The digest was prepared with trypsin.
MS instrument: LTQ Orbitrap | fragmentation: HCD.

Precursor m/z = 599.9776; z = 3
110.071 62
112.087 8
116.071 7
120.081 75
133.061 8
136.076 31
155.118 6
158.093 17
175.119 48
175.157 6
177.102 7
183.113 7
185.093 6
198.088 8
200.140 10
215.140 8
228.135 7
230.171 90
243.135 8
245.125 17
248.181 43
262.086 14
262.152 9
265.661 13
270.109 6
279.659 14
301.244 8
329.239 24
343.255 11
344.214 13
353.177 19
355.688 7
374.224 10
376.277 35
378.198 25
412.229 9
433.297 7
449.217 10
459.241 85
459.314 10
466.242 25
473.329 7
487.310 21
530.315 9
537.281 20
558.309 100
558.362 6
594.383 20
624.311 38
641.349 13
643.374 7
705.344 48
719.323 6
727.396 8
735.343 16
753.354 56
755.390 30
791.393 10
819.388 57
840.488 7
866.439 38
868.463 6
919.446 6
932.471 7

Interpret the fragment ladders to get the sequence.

The precursor has m/z 599.9776 and charge 3+, which gives a neutral mass of 1796.911 Da.

Reading the y ions from the C-terminus, with water plus a proton (19.018) as the start:
y1 175.119: +156.101 = R
y2 262.152: +87.033 = S
y4 466.242: +204.090 = a mass that would fit F + G
y5 537.281: +71.039 = A
y6 624.311: +87.030 = S
y7 753.354: +129.043 = E
y8 866.439: +113.085 = L/I
Beyond the last y ion, up to the whole peptide (MH+): 931.48 = residues left unassigned

Start at 1.007 (a proton) and follow the b series from the N-terminus:
b1 344.214: +343.207 = N with the terminal +229.16
b2 459.241: +115.027 = D
b3 558.309: +99.068 = V
b4 705.344: +147.035 = M(+15.99)
b5 819.388: +114.044 = N
b6 932.471: +113.083 = L/I

The steps fix [TMT6plex]-NDVM[Oxidation]NLLESA<204.090>SR, where a mass stands for residues that they leave open. Any L could be I.

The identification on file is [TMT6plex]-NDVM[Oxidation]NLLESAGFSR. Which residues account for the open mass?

204.090 = GF (calculated 204.090)
The peptide's calculated mass is 1796.893 Da.

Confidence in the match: 90%
Peaks accounted for: 175.119: y1 | 262.152: y2 | 466.242: y4 | 537.281: y5 | 624.311: y6 | 753.354: y7 | 866.439: y8 | 344.214: b1 | 459.241: b2 | 558.309: b3 | 705.344: b4 | 819.388: b5 | 932.471: b6 | 158.093: y1-NH3 | 245.125: y2-NH3 | 449.217: y4-NH3 | 735.343: y7-H2O | 641.349: b4-CH4SO | 755.390: b5-CH4SO | 530.315: a3 | 791.393: a5 | 200.140: internal-NL-CO | 215.140: internal-LE-CO | 228.135: internal-NL | 243.135: internal-LE | 262.086: internal-M[Oxidation]N | 112.087: imm(R-NH3) | 120.081: imm(F) | 230.171: tag ion